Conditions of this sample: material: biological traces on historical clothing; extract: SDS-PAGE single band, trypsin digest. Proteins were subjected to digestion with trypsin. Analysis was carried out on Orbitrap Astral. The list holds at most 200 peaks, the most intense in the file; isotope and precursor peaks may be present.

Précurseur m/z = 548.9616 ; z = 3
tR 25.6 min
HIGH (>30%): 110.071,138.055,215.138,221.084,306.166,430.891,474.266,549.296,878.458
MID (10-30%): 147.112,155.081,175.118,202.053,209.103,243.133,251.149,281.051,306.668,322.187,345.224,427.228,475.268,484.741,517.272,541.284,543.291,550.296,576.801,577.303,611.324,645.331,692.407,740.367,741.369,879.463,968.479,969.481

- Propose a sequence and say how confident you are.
  ELLHAIDLEHEIGR [0.99]

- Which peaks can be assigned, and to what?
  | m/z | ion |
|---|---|
| 175.118 | y1 |
| 345.224 | y3 |
| 474.266 | y4 |
| 611.324 | y5 |
| 306.166 | y5^2+ |
| 740.367 | y6 |
| 427.228 | y7^2+ |
| 968.479 | y8 |
| 484.741 | y8^2+ |
| 541.284 | y9^2+ |
| 576.801 | y10^2+ |
| 645.331 | y11^2+ |
| 243.133 | b2 |
| 577.303 | b10-18^2+ |
| 215.138 | a2 |
| 209.103 | HA internal |
| 251.149 | LH internal |
| 322.187 | LHA internal |
| 110.071 | Imm-H |
| 306.668 | y5^2+ isotope |
| 475.268 | y4 isotope |
| 741.369 | y6 isotope |
| 969.481 | y8 isotope |

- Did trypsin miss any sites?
  No site was missed.